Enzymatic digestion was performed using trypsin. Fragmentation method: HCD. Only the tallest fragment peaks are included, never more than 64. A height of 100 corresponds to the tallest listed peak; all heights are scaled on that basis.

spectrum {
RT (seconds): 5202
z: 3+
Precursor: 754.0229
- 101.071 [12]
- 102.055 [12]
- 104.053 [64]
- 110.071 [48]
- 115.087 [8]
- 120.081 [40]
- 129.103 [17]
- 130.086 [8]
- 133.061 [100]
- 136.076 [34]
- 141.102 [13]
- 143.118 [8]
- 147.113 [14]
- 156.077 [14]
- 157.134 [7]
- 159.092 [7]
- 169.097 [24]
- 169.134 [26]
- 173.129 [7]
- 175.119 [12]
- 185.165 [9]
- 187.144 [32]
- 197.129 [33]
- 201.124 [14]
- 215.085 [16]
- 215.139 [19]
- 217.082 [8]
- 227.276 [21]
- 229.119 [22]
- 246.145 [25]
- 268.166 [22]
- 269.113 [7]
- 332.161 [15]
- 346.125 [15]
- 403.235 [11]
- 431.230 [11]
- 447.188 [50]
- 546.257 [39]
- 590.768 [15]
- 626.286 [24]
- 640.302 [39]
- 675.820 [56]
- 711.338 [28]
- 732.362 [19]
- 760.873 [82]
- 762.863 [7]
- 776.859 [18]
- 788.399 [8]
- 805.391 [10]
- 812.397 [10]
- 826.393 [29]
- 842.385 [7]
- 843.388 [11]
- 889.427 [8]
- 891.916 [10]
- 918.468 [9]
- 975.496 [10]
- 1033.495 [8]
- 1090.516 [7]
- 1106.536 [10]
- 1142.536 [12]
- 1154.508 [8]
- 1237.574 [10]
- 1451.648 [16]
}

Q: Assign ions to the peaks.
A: y1 at 133.061 | y2 at 246.145 | b2 at 197.129 | b3 at 268.166 | b4 at 431.230 | b5 at 546.257 | b8 at 843.388 | b11 at 1142.536 | b12^2+ at 640.302 | b13^2+ at 675.820 | b14^2+ at 732.362 | b15^2+ at 760.873 | b16^2+ at 826.393 | b17^2+ at 891.916 | y2-17 at 229.119 | a2 at 169.134 | a4 at 403.235 | int. PA-28 at 141.102 | int. PA at 169.097 | int. TL-28 at 187.144 | int. TL at 215.139 | int. PAY at 332.161 | int. PAYD at 447.188 | imm. E at 102.055 | imm. M at 104.053 | imm. H at 110.071 | imm. Y at 136.076

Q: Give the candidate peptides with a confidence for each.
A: VPAYDPEAVAEHAIGMMMTLN (confidence 0.99)

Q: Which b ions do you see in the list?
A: b2, b3, b4, b5, b8, b11, b12, b13, b14, b15, b16 and b17.